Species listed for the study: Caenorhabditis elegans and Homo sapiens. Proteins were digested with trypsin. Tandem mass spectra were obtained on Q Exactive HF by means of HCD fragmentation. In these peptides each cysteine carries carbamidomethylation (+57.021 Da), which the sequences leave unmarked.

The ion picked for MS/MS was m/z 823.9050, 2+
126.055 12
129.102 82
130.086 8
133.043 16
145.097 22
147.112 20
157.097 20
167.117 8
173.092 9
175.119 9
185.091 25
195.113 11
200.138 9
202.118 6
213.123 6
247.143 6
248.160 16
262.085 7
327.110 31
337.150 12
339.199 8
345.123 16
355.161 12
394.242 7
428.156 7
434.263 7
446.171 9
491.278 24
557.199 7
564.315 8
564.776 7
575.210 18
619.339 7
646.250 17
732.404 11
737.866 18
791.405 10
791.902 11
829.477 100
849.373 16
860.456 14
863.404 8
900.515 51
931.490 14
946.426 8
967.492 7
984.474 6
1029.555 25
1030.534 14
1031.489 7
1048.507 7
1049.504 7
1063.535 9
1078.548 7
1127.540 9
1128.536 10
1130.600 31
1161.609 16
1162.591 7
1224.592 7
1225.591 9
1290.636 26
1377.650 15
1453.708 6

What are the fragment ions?
y1-H2O (129.102); y1-NH3 (130.086); C(cam) immonium (133.043); a2 (145.097); y1 (147.112); b2 (173.092); y2 (248.160); PSC-H2O internal (327.110); PLQ internal (339.199); PSC internal (345.123); y4 (434.263); PSCT internal (446.171); y5 (491.278); PSCTE internal (575.210); y6 (619.339); PSCTEA internal (646.250); y14^2+ (737.866); y8 (829.477); y9 (900.515); y10 (1029.555); y11 (1130.600); y12 (1290.636); y13 (1377.650)

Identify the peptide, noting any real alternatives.
TAPSCTEAPLQGSVTK (prob. 99%)

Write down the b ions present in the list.
b2.

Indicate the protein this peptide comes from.
E3 ubiquitin-protein ligase makorin-1 (MKRN1, Q9UHC7, Homo sapiens), residues 182 to 197.

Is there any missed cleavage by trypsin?
No, none.